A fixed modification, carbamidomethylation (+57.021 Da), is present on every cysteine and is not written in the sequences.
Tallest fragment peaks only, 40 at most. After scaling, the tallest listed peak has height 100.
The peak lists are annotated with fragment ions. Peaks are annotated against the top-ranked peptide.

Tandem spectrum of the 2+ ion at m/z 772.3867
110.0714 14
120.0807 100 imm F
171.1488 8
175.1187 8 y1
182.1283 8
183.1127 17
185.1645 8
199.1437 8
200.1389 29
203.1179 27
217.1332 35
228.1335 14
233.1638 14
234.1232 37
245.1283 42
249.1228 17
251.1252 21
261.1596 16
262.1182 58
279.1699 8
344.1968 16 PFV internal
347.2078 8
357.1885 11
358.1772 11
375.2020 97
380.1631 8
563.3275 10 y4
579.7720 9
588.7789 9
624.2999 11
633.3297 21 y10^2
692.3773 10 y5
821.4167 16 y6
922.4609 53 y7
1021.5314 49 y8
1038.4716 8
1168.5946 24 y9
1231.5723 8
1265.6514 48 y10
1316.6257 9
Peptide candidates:
1. FMPFVTEELFQR, 0.99
Molecular formula: C73H106N16O19S | Calculated monoisotopic mass: 1542.7541 Da | Bond coverage: 8 of 11

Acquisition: The sample was taken from Homo sapiens. Recorded for this sample: strain: HCA2-hTert; material: primary fibroblasts; genotype: ATG7 knockout; treatment: heavy SILAC labeling (13C6 Arg, 13C6 Lys); time: 4 days of labeling; medium: SILAC MEM with 15% dialyzed FBS; setting: confluent quiescent culture. MS2 fragmentation method: HCD.